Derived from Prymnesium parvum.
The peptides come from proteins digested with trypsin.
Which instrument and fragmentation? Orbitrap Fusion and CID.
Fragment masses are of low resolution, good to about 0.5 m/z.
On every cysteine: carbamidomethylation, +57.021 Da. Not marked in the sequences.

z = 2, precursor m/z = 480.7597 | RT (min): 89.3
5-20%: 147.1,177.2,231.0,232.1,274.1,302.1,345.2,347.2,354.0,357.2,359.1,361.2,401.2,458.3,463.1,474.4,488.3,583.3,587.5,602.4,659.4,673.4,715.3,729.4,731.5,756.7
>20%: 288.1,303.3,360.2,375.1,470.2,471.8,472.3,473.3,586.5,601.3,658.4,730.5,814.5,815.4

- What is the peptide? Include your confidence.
  (fo)-MAGSLIGGVK 90%

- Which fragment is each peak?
  * 147.1 = y(1)
* 231.0 = b(2)
* 288.1 = b(3)
* 303.3 = y(3)
* 347.2 = a(4)
* 357.2 = b(4)-H2O
* 360.2 = y(4)
* 361.2 = y(4) iso1
* 375.1 = b(4)
* 401.2 = y(9)(2+)
* 470.2 = b(5)-H2O
* 471.8 = prec-H2O(2+)
* 473.3 = y(5)
* 474.4 = y(5) iso1
* 488.3 = b(5)
* 583.3 = b(6)-H2O
* 586.5 = y(6)
* 587.5 = y(6) iso1
* 601.3 = b(6)
* 602.4 = b(6) iso1
* 658.4 = b(7)
* 673.4 = y(7)
* 715.3 = b(8)
* 730.5 = y(8)
* 731.5 = y(8) iso1
* 814.5 = b(9)
* 815.4 = b(9) iso1

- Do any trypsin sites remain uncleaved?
  None.

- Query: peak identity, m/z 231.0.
  The annotation at m/z 231.0 is b(2), which stands for the first 2 residues (MA), charge 1+.

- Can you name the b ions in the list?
  b2, b3, b4, b5, b6, b7, b8 and b9.

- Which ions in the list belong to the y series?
  y1, y3, y4, y5, y6, y7, y8 and y9.